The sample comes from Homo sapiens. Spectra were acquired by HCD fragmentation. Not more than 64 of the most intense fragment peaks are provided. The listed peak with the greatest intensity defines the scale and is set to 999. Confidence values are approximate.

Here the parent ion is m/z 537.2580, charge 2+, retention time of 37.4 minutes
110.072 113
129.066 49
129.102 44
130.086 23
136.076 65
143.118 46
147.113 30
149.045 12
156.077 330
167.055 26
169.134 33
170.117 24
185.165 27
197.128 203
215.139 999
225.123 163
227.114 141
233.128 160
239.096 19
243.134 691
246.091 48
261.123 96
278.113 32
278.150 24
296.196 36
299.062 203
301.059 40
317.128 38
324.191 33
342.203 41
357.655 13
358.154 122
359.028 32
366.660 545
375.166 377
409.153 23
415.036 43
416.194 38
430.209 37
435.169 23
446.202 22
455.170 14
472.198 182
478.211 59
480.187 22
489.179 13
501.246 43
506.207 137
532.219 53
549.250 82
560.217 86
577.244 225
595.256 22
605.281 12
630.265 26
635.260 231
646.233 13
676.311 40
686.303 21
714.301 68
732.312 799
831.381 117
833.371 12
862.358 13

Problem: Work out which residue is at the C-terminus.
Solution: Histidine, i.e. H.

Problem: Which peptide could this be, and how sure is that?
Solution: EIVPYNMAH (confidence 0.99)

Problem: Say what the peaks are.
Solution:
110.072	H immonium
136.076	Y immonium
156.077	y1
169.134	int(VP-CO)
197.128	int(VP)
215.139	a2
225.123	b2-H2O
227.114	y2
233.128	int(PY-CO)
243.134	b2
246.091	int(NM)
261.123	int(PY)
278.113	int(YN)
317.128	int(NMA)
324.191	b3-H2O
342.203	b3
358.154	y3
366.660	y6^2
375.166	int(PYN)
409.153	int(YNM)
416.194	y7^2
455.170	y4-NH3
472.198	y4
506.207	int(PYNM)
577.244	int(PYNMA)
635.260	y5
732.312	y6
831.381	y7

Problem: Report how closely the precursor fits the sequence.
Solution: Expected m/z 537.2579; deviation +0.3 ppm.